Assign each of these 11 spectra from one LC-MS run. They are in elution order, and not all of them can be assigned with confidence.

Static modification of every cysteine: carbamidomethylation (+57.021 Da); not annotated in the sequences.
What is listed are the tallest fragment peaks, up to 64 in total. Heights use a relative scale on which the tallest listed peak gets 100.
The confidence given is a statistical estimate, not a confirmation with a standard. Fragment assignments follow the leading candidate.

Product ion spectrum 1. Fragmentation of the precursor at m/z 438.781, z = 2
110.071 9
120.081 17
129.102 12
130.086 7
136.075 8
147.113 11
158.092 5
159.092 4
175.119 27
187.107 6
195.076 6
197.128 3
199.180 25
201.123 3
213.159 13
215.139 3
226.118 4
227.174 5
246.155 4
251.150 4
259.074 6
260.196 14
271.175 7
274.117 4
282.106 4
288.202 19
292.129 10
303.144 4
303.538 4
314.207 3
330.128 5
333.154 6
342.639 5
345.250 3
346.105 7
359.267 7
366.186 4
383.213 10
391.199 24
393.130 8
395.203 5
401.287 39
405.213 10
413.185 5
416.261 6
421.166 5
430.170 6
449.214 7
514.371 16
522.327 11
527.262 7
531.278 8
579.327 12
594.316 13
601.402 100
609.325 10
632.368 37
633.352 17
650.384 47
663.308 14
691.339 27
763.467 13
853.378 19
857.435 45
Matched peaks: 147.113 is y1 +K, 260.196 is y2 +I, 359.267 is y3 +V, 522.327 is y4 +Y, 650.384 is y5 +Q, 763.467 is y6 +I, 227.174 is b2 +LI, 129.102 is y1-H2O, 130.086 is y1-NH3, 633.352 is y5-NH3, 199.180 is a2, 391.199 is QYV internal, 405.213 is IQY internal, 136.075 is imm(Y)
Sequence: LIQYVIK
Confidence: highly likely
Molecular formula: C43H73N9O10
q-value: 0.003

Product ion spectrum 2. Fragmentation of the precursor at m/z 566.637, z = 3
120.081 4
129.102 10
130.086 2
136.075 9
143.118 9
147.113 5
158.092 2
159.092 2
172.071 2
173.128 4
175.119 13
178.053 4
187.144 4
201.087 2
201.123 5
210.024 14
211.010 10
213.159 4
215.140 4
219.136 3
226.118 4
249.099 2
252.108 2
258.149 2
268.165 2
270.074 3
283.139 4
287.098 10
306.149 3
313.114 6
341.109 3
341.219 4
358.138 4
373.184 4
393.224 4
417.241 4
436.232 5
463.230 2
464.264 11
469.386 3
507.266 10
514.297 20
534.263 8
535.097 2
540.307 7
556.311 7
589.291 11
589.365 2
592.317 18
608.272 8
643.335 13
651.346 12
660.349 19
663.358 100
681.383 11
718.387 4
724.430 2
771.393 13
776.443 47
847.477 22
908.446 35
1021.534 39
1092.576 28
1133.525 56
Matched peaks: 175.119 is y1 +R, 417.241 is y3 +LE, 514.297 is y4 +P, 908.446 is y8, 1092.576 is y10 +AL, 1021.534 is b11, 158.092 is y1-NH3, 660.349 is b7-NH3, 143.118 is a2, 436.232 is LANH internal, 136.075 is imm(Y)
Sequence: AVLANHALSGSYPLER
Confidence: about even
Likely interfering peptide: GNDAIAQAFAR [z=2] - 172.071 is b2, 287.098 is b3, 358.138 is b4, 393.224 is y3, 464.264 is y4, 592.317 is y5, 663.358 is y6, 776.443 is y7, 847.477 is y8

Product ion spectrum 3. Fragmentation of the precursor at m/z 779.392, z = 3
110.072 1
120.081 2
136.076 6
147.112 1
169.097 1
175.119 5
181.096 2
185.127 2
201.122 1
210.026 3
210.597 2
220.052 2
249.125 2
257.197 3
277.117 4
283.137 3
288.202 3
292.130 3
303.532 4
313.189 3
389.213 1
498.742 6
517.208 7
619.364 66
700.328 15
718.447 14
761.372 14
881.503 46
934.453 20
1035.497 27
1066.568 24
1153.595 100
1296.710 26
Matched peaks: -
Sequence: not identified

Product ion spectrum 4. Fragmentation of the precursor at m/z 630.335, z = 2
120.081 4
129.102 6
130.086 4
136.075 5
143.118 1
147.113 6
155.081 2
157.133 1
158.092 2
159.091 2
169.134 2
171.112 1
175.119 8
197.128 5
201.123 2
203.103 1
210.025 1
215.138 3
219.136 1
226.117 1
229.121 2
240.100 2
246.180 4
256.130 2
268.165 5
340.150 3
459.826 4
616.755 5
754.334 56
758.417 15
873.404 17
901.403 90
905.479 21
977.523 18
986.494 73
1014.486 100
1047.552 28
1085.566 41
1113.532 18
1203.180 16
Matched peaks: 147.113 is y1 +K, 246.180 is y2 +V, 340.150 is b3 +[-17.0265]-QLD, 754.334 is b6 +EER, 901.403 is b7 +F, 1014.486 is b8 +I, 129.102 is y1-H2O, 130.086 is y1-NH3, 197.128 is a2, 873.404 is a7, 986.494 is a8, 120.081 is imm(F)
Sequence: [-17.0265]-QLDEERFIVK
Confidence: about even

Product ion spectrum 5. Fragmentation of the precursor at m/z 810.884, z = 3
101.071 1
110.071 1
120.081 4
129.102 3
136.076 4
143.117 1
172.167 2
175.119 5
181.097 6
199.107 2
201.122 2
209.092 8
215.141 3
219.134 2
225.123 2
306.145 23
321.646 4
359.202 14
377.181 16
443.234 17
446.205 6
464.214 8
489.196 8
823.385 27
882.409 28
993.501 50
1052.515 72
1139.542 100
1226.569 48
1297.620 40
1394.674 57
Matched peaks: -
Sequence: unidentified

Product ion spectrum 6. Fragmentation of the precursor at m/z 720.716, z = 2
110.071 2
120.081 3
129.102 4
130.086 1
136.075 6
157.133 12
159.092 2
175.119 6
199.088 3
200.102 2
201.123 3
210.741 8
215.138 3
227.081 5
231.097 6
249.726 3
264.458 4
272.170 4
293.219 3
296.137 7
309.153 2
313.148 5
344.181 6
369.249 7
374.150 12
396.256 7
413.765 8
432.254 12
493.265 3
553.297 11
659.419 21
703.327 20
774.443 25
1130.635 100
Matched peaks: -
Sequence: no reliable match

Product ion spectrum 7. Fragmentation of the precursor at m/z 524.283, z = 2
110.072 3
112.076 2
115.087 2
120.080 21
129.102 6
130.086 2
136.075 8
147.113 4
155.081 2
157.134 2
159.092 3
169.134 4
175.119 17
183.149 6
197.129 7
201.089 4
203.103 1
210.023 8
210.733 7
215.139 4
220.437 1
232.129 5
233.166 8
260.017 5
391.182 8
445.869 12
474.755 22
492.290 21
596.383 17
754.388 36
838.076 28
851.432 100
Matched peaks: 175.119 is y1 +R, 492.290 is y4 +FAV, 754.388 is y6 +FD, 851.432 is y7 +P, 474.755 is y8(2+) +P, 197.129 is b2 +VP, 169.134 is a2, 120.080 is imm(F)
Sequence: VPPFDFAVR
Confidence: more likely than not

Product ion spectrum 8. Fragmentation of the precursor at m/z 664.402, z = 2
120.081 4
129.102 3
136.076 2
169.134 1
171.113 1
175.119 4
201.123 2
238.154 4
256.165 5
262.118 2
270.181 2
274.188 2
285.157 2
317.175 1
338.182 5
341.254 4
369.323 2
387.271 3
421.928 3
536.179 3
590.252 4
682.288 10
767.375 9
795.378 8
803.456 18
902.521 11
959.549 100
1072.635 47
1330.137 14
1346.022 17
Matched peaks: -
Sequence: no reliable match

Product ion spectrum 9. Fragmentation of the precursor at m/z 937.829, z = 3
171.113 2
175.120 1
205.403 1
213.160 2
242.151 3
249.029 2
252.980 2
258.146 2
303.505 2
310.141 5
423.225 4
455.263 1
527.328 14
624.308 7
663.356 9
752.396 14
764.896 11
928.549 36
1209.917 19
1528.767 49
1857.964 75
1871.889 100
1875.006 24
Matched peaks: 752.396 is y6, 1528.767 is y13, 764.896 is y13(2+), 171.113 is b2 +AV, 242.151 is b3 +A, 258.146 is VAS internal
Sequence: AVASSAAQVGSILQPLVSHENPPTYFK
Confidence: about even

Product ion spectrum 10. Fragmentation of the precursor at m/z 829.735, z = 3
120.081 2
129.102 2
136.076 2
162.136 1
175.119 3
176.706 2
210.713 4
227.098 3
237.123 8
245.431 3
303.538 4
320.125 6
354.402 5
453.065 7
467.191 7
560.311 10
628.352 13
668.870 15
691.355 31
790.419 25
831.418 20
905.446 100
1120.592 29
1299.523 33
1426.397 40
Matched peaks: -
Sequence: none found

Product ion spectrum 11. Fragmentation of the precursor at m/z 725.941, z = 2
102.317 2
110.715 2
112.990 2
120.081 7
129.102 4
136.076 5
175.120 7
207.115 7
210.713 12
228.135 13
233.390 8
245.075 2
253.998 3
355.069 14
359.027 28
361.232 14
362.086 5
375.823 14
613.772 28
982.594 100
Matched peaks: -
Sequence: no reliable match

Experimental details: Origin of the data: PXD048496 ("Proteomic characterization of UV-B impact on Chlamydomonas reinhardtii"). Sample origin: Chlamydomonas reinhardtii. The sample: material: cells, membrane-enriched pellet; treatment: UV-B; time: 16 h; medium: High Salt Medium. Digestion enzyme: trypsin. MS instrument: Q Exactive HF.